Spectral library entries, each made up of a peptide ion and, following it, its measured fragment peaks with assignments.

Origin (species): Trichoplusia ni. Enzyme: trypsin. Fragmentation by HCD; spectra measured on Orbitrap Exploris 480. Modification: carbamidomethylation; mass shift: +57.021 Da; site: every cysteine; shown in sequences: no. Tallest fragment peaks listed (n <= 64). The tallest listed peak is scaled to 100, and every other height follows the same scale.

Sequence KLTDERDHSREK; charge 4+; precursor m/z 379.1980
129.102	73	y1-H2O
130.087	13	y1-NH3
135.096	7	?
142.123	8	?
147.113	16	y1
157.109	6	?
160.763	8	?
173.129	22	?
197.165	21	?
217.083	6	int TD
225.160	9	b2-NH3
246.620	13	?
255.625	37	?
295.525	6	?
304.143	14	?
310.480	6	?
328.678	26	y5(2+)
334.834	8	?
335.851	10	?
336.184	19	?
340.839	9	?
341.167	8	?
341.593	8	?
346.841	44	?
352.844	76	y8(3+)
357.530	9	?
366.183	7	?
370.934	9	?
373.208	12	?
374.941	21	prec-NH3(4+)
375.193	18	prec-NH3(4+) M+1
391.190	8	y9(3+)
400.193	7	?
401.178	10	int DER
413.189	7	?
418.864	10	?
425.202	9	?
441.235	14	b4-NH3
447.198	7	?
455.710	14	?
456.562	10	b11(3+)
458.261	12	b4
462.563	12	y11(3+)
462.896	13	y11(3+) M+1
464.714	32	?
502.267	10	y4-NH3
519.290	30	y4
520.252	13	y8-NH3(2+)
528.764	60	y8(2+)
563.746	7	?
572.751	35	?
577.274	13	y9-H2O(2+)
586.277	46	y9(2+)
614.788	7	?
617.251	13	?
627.795	22	y10-H2O(2+)
628.291	29	y10-NH3(2+)
636.800	100	y10(2+)
641.789	12	?
656.346	11	y5
730.337	8	?
985.843	8	?
Chance of being right: 99%

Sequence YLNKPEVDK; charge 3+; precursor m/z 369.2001
120.081	9	?
127.087	4	?
129.066	3	?
129.102	35	y1-H2O
130.086	11	y1-NH3
136.076	100	imm. Y
140.695	2	?
143.118	6	?
147.044	8	?
147.113	11	y1
160.379	2	?
167.081	3	?
175.119	2	?
183.113	3	?
184.108	2	?
209.092	9	int PE-H2O
225.135	2	?
226.119	8	?
227.103	10	int PE
228.134	4	int LN
243.146	5	int NK
244.166	3	?
249.160	18	a2
262.140	6	y2
269.123	2	?
271.149	2	?
319.704	5	?
326.171	3	int PEV
349.690	2	y6-NH3(2+)
361.129	3	?
361.208	6	y3
364.166	4	?
407.216	3	?
415.226	4	y7(2+)
425.250	14	?
432.756	10	?
441.197	6	int PEVD
444.756	3	?
453.761	35	?
459.208	4	?
463.235	3	?
471.768	4	y8(2+)
480.783	3	?
489.297	11	?
490.249	3	y4
509.298	5	?
517.809	52	?
519.153	2	?
587.303	33	y5
715.400	4	y6
716.403	4	?
734.402	4	?
829.440	4	y7
847.485	3	?
864.153	3	?
Chance of being right: 99%